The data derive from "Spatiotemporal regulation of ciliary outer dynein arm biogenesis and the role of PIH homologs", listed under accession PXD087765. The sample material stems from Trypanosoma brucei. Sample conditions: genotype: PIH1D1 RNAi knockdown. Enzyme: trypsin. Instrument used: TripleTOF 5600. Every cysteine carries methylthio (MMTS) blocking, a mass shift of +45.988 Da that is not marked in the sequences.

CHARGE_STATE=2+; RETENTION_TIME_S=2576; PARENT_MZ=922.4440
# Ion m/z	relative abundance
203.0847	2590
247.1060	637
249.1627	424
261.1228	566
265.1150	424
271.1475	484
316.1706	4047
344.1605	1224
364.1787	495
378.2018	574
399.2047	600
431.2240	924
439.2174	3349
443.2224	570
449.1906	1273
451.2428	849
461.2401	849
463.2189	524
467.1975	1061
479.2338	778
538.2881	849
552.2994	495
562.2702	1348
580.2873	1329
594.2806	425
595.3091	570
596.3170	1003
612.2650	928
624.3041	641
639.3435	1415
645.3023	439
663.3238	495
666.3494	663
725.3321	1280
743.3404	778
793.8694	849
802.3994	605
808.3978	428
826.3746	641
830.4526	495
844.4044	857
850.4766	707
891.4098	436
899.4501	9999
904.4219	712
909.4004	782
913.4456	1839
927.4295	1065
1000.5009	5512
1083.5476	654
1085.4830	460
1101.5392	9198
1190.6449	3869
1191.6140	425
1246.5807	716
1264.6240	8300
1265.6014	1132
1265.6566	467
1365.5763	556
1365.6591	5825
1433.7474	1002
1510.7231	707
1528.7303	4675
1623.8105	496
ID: MAIYTYTTPYTVYEK 99%
Modified residues: none
Elemental formula: C87H126N16O26S
Theoretical neutral mass: 1842.8750 Da
Precursor error: -0.8 ppm
Intensity explained: 75%
Protein's organism: Trypanosoma brucei
Residues whose order the peaks leave open: M1-A2, Y13-K15
Ions assigned:
899.4501	y(7)
1101.5392	y(9)
1264.6240	y(10)
1365.6591	y(11)
1000.5009	y(8)
1528.7303	y(12)
316.1706	b(3)
439.2174	y(3)
203.0847	b(2)
913.4456	parent-18^2
639.3435	y(5)
562.2702	b(5)-18
580.2873	b(5)
725.3321	b(6)-18
927.4295	b(8)-18
844.4044	b(7)
451.2428	a(4)
461.2401	internal PYTV
538.2881	y(4)
479.2338	b(4)
743.3404	b(6)
1246.5807	y(10)-18
1510.7231	y(12)-18
1083.5476	y(9)-18
624.3041	y(10)-17^2
826.3746	b(7)-18
247.1060	internal YT-18
802.3994	y(6)
378.2018	internal IYT
261.1228	internal PY
463.2189	internal YTTP
1623.8105	y(13)-18
265.1150	internal YT